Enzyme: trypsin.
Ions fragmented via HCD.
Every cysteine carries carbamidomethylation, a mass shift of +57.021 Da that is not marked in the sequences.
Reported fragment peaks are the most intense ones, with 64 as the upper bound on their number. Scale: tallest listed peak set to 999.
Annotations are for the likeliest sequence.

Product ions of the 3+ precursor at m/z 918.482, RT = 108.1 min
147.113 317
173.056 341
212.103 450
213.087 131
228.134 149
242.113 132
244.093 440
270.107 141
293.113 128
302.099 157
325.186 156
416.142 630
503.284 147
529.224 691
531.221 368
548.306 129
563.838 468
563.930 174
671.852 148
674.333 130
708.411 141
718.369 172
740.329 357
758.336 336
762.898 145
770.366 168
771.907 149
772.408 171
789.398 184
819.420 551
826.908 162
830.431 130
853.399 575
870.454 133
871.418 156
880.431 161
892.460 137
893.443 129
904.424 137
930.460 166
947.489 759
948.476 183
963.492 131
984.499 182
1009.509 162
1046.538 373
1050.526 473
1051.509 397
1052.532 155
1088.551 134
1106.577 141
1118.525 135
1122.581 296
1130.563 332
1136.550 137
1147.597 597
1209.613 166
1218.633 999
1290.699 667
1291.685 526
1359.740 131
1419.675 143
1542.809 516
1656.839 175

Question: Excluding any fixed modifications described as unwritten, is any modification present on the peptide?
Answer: Yes, this peptide has carbamylation on the N-terminus.

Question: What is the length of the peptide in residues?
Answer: The peptide is 25 residues long.

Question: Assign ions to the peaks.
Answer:
mz,ion
147.113,y1
503.284,y5
718.369,y7
819.420,y8
947.489,y9
1046.538,y10
1147.597,y11
1218.633,y12
1542.809,y15
771.907,y15^2
1656.839,y16
173.056,b1
302.099,b2
416.142,b3
529.224,b4
758.336,b6
871.418,b7
984.499,b8
930.460,y9-NH3
1130.563,y11-NH3
762.898,y15-H2O^2
740.329,b6-H2O
853.399,b7-H2O
212.103,int. NP
228.134,int. NI
244.093,int. EN
325.186,int. INP
772.408,y15^2 isotope

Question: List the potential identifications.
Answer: [+43.0058]-EENIQTLLINPNIATVQTSQGLADK
Chance of being right: 99%
Alternatives: none in contention